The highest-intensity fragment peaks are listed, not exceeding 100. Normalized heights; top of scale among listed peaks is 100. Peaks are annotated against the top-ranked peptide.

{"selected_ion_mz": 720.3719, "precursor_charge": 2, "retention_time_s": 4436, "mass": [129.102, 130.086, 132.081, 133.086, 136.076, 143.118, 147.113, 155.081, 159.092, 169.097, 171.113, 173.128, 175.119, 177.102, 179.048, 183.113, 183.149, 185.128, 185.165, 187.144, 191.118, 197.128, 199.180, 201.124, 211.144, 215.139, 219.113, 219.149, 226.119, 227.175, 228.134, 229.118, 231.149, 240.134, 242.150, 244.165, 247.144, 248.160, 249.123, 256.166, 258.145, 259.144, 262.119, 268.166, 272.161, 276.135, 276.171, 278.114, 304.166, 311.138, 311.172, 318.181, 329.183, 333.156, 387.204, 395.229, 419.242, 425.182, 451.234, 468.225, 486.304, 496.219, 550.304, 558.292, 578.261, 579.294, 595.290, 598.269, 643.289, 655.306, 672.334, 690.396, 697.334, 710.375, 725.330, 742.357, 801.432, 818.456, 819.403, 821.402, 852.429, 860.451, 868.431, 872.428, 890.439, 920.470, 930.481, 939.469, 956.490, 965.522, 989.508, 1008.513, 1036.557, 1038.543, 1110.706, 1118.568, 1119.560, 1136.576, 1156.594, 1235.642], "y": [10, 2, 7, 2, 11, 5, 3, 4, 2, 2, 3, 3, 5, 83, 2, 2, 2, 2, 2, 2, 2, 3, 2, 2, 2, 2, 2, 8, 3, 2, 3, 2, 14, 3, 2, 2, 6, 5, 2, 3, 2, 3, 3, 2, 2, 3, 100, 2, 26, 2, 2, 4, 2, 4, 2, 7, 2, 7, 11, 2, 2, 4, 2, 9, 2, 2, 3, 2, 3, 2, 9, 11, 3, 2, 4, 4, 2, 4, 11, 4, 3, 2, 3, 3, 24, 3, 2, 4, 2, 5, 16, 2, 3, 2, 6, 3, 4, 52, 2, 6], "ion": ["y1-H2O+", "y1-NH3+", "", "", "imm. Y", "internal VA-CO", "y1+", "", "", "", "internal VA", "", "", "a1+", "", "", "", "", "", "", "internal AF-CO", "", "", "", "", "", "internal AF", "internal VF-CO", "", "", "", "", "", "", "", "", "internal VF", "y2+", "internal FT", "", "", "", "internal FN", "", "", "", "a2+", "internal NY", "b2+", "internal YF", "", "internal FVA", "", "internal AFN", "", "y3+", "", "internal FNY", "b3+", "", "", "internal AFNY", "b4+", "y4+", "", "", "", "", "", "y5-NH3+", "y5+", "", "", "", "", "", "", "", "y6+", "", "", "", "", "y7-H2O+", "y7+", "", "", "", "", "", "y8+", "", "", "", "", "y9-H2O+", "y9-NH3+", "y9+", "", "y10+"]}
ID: [Carbamidomethyl]-FVFVAFNYFTK (moderate, 80%) or another sequence or form (very weak, 20%)
Observed mass: 1438.729 Da

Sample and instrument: The sample originates from Drosophila melanogaster. TurboID proximity labeling in Drosophila ovaries was used to map the proximal proteome of the piRNA biogenesis endoribonuclease Zucchini (Zuc). Biotinylated peptides from ovaries expressing Zuc-TurboID were compared with a control TurboID construct, here a nuclear export signal (NES) TurboID. Experimental condition: material: ovary; genotype: transgenic Zucchini-TurboID; treatment: bait: Zucchini-TurboID; extract: streptavidin-enriched biotinylated peptides. Enzyme: trypsin. Fragmentation was carried out by HCD, with Orbitrap Eclipse as the instrument.